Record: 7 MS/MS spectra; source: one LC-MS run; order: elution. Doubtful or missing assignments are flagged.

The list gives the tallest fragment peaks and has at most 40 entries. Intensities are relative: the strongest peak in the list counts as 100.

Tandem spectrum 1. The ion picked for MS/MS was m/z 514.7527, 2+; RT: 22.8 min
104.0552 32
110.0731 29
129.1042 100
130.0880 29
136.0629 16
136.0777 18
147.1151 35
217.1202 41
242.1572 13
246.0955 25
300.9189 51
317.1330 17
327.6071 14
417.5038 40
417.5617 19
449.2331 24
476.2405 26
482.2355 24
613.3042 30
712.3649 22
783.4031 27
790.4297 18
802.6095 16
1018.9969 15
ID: MNAVHEAEK
Reliability: almost certain
Mass error: +14.7 ppm
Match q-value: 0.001
Protein: Pyruvate kinase (pyk, A0AB35G0F5)
Peak assignments:
147.1151: y1
476.2405: y4
613.3042: y5
712.3649: y6
783.4031: y7
449.2331: y8^2+
246.0955: b2
317.1330: b3
129.1042: y1-H2O
130.0880: y1-NH3
104.0552: imm M
110.0731: imm H

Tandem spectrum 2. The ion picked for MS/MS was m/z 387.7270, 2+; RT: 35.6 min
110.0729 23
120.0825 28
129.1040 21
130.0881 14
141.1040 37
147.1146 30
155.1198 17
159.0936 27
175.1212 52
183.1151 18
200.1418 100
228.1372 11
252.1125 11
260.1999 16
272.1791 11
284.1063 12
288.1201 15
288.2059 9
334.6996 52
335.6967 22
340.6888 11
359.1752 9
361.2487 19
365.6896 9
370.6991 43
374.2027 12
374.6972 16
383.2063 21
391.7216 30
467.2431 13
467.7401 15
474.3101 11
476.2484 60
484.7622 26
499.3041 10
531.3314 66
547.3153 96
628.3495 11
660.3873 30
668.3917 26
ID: NIADTLK
Reliability: more likely than not
Peak assignments:
147.1146: y1
260.1999: y2
361.2487: y3
547.3153: y5
228.1372: b2
129.1040: y1-H2O
130.0881: y1-NH3
200.1418: a2
288.1201: int ADT

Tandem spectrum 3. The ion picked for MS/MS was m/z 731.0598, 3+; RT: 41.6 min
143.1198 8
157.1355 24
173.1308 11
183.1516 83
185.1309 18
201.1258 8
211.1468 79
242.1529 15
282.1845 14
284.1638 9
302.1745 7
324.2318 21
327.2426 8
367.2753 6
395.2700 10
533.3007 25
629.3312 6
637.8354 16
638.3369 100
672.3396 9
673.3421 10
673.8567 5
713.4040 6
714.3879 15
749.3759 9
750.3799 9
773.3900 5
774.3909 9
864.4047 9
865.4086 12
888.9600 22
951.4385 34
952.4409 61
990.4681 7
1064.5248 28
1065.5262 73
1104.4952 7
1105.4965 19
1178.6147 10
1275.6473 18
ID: TVTIPTGSTASQMGQTLQNKK
Reliability: about even
Peak assignments:
888.9600: y17^2+
201.1258: b2
302.1745: b3
1275.6473: b13
284.1638: b3-H2O
173.1308: a2

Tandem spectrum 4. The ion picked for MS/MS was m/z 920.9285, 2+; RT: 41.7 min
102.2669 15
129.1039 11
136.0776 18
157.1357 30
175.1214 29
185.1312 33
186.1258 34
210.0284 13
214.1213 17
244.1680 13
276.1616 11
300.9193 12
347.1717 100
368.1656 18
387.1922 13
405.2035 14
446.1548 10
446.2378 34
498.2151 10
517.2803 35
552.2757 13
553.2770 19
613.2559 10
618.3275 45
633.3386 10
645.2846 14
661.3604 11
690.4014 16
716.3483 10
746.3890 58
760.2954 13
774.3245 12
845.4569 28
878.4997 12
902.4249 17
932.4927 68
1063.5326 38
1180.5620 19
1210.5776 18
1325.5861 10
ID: unknown

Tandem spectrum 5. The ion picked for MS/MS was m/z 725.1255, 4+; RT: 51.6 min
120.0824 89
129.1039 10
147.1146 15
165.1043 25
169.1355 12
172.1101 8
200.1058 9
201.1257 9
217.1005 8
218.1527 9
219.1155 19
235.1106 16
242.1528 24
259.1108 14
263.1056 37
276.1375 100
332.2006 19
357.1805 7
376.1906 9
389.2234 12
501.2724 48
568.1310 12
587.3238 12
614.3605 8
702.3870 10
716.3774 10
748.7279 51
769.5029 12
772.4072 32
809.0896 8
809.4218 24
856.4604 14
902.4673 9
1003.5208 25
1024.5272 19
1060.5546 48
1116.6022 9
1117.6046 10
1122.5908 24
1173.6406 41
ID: not identified

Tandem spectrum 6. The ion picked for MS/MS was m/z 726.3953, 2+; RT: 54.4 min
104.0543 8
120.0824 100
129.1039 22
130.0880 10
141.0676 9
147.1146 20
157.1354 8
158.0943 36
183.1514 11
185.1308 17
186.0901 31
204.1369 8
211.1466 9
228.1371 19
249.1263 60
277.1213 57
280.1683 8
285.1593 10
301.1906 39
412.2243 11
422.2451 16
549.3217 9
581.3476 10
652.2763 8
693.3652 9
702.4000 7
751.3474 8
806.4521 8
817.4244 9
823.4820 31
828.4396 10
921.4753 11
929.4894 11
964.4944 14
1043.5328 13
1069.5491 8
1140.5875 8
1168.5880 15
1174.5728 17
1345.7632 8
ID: LAVGFFDQGQLTR
Reliability: highly likely
Mass error: +13.2 ppm
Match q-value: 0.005
Protein: Helix-turn-helix transcriptional regulator (KII88_01175, A0AB35FXJ2)
Peak assignments:
702.4000: y6
817.4244: y7
964.4944: y8
1168.5880: y10
185.1308: b2
158.0943: y1-NH3
157.1354: a2
228.1371: int AVG
120.0824: imm F

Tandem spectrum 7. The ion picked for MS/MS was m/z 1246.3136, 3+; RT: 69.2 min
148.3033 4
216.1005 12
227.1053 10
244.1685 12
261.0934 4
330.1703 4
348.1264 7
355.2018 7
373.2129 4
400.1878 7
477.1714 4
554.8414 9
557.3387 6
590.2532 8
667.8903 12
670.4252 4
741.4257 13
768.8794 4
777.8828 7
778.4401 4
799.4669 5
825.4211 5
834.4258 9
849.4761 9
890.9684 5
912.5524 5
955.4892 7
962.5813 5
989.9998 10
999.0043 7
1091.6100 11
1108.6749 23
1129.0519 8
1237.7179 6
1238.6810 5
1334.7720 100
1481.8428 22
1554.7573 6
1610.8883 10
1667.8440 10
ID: unidentified

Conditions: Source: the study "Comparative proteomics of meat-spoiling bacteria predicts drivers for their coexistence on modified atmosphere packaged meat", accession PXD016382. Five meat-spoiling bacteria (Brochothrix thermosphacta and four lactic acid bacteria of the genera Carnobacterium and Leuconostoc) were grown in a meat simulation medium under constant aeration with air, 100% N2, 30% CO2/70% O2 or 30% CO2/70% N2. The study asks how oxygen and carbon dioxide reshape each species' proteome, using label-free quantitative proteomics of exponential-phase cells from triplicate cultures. Sample details: material: bacterial cells; medium: meat simulation medium; time: exponential growth phase. The proteins were cleaved with trypsin. These are HCD spectra acquired on Q Exactive HF-X.